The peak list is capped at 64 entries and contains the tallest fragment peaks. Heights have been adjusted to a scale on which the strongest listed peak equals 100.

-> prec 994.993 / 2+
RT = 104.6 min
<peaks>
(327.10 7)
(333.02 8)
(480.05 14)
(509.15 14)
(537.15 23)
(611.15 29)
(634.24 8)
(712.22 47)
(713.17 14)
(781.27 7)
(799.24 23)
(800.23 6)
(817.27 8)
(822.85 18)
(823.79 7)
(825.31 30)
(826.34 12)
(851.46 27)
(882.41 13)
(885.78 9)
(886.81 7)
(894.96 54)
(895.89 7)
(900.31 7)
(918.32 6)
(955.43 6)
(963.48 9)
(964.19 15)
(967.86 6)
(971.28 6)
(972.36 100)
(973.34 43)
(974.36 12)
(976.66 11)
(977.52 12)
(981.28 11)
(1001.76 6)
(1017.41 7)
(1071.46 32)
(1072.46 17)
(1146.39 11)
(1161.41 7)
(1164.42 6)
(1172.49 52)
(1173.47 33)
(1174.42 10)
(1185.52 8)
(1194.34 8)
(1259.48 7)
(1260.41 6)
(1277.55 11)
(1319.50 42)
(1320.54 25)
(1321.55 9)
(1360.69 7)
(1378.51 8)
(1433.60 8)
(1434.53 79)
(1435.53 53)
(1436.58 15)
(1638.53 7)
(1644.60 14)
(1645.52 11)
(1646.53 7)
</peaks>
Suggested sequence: EASGPIN(deam)FTVFLTMFGEK
Confidence: 85%
Modified residues: deamidation on N7
Share of listed intensity explained: 80%
Bonds covered: 13 of 17
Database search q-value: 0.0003
Assigned peaks: {"y(8)": 972.36, "y(12)": 1434.53, "y(16)^2": 894.96, "y(12) iso1": 1435.53, "y(10)": 1172.49, "y(6)": 712.22, "y(8) iso1": 973.34, "y(11)": 1319.50, "y(10) iso1": 1173.47, "y(9)": 1071.46, "y(7)": 825.31, "y(5)": 611.15, "y(15)^2": 851.46, "y(11) iso1": 1320.54, "b(8)-H2O": 799.24, "b(6)-H2O": 537.15, "y(14)^2": 822.85, "y(9) iso1": 1072.46, "y(14)": 1644.60, "y(4)": 480.05, "y(6) iso1": 713.17, "y(7) iso1": 826.34, "b(12)": 1277.55, "y(14) iso1": 1645.52, "b(11)-H2O": 1146.39, "y(16)-H2O^2": 885.78, "b(13)": 1378.51, "b(8)": 817.27, "y(3)": 333.02, "b(10)": 1017.41, "b(12)-H2O": 1259.48, "b(9)-H2O": 900.31, "b(4)-H2O": 327.10, "b(13)-H2O": 1360.69, "b(15)-H2O": 1638.53, "b(9)": 918.32, "y(8)-NH3": 955.43, "b(11)": 1164.42}

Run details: Enzyme used for proteolysis: trypsin. Method used for fragmentation: CID. Low-resolution MS/MS; allow 0.5 m/z on fragment masses.